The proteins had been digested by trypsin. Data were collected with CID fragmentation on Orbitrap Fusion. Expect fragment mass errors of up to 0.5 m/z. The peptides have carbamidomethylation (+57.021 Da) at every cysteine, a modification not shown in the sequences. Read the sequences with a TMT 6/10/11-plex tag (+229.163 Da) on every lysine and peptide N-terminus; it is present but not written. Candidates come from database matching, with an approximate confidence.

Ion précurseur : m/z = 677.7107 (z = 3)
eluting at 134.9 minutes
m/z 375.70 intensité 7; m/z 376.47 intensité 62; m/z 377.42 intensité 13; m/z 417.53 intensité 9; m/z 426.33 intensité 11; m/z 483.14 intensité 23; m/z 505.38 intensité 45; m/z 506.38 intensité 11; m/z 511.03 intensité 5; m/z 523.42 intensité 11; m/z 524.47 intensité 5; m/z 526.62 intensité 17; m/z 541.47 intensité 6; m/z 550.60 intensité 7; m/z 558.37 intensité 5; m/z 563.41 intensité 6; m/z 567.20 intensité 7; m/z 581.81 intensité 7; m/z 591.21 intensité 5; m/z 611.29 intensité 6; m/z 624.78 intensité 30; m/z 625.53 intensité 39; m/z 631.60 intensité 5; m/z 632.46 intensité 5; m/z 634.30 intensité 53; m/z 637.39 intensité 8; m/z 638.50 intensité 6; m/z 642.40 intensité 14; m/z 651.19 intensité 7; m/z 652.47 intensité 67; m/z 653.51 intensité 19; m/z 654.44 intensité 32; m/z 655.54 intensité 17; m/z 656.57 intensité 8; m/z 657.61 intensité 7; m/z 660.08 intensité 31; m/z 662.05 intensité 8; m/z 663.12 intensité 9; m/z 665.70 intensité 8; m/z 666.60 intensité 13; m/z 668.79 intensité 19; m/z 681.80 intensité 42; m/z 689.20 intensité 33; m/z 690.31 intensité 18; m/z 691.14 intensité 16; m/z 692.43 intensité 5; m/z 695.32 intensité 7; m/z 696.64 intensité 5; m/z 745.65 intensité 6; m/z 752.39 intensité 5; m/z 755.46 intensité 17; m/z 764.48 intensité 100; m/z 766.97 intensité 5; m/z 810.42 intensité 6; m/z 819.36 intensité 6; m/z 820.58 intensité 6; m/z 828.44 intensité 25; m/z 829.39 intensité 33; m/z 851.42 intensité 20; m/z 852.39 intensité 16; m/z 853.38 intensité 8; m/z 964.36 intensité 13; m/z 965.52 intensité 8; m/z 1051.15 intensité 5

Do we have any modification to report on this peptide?
Negative.

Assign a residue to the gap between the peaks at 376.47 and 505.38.
Taking the difference yields 128.91, in agreement with glutamate (E), residue mass 129.04.

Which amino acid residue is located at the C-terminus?
K, that is, lysine.

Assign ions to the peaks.
376.47 y1+ +K | 505.38 y2+ +E | 652.47 y3+ +F | 829.39 y12++ | 752.39 b5+ | 851.42 b6+ +V | 964.36 b7+ +L | 483.14 b7++ | 526.62 b8++ +S | 828.44 b13++ | 634.30 b10++ or b4-NH3+ | 377.42 y1+ 13C | 506.38 y2+ 13C | 653.51 y3+ 13C | 965.52 b7+ 13C

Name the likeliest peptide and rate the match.
* GSYNTVLSQSLFEK - 99%